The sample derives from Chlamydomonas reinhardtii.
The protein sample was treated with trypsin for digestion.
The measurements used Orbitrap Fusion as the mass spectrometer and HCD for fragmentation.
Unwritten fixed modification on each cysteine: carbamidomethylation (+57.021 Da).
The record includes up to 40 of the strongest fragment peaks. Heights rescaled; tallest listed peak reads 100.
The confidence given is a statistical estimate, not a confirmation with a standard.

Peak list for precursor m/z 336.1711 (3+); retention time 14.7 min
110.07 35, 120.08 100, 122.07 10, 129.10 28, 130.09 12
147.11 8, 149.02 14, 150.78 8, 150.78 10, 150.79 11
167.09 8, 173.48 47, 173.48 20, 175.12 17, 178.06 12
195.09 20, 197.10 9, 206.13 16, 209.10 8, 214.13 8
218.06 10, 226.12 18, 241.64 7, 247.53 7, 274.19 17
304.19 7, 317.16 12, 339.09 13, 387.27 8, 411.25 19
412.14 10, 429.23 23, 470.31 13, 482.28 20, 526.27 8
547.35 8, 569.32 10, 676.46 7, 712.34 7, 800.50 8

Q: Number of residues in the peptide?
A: Number of residues: 9.

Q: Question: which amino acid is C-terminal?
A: Arginine, i.e. R.

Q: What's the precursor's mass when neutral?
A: 1005.491 Da; that is (m/z − 1.00728) times 3.

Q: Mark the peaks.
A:
175.12  y(1)+
274.19  y(2)+
411.25  y(3)+
206.13  y(3)++
482.28  y(4)+
241.64  y(4)++
317.16  y(8)+++
195.09  b(2)+
178.06  b(3)++
412.14  b(4)+
167.09  a(2)+
110.07  immonium H

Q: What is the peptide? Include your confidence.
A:
* GHCGIAHVR, probability 99%